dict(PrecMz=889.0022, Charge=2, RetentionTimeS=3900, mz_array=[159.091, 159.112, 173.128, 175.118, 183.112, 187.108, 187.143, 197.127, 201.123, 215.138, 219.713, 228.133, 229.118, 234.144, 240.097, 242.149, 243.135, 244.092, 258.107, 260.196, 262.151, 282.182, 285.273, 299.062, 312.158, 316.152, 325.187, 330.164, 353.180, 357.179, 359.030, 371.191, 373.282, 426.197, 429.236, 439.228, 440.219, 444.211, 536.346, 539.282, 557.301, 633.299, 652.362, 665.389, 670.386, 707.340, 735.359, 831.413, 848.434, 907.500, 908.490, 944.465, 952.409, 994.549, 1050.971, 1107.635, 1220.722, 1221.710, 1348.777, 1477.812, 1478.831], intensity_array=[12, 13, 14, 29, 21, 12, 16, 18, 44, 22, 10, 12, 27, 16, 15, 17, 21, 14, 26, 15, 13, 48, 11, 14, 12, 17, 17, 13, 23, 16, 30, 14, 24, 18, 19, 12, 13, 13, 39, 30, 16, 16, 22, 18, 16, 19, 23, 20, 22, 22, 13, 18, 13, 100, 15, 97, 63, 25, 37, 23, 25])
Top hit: LSVEQLLSEIEYLLK (0.99)
Mods: none
Formula: C82H137N17O26
Monoisotopic mass: 1775.9921 Da
Precursor error: -1.2 ppm
Explained intensity: 64%
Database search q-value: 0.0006
What each peak is: 994.549: y8, 1107.635: y9, 1220.722: y10, 282.182: b3-18, 201.123: b2, 536.346: y4, 1348.777: y11, 539.282: b5-18, 229.118: int(VE), 258.107: int(EQ), 373.282: y3, 1477.812: y12, 215.138: int(EI-28), 652.362: b6-18, 243.135: int(EI), 183.112: b2-18, 429.236: b4, 665.389: y5, 316.152: int(SVE), 242.149: int(QL), 557.301: b5, 357.179: int(VEQ), 670.386: b6, 240.097: int(EQ-18), 260.196: y2, 371.191: int(EQL), 173.128: a2, 159.112: int(SV-28), 444.211: int(SVEQ), 330.164: int(LSE), 187.108: int(SV), 312.158: int(LSE-18)

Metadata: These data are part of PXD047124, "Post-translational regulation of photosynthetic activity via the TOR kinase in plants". This sample is of Nicotiana benthamiana origin. Experimental condition: material: leaf; treatment: biotin labelling; time: 2 h; extract: streptavidin enrichment of biotinylated proteins. Proteins were digested with trypsin. Fragmentation by HCD; spectra measured on Q Exactive.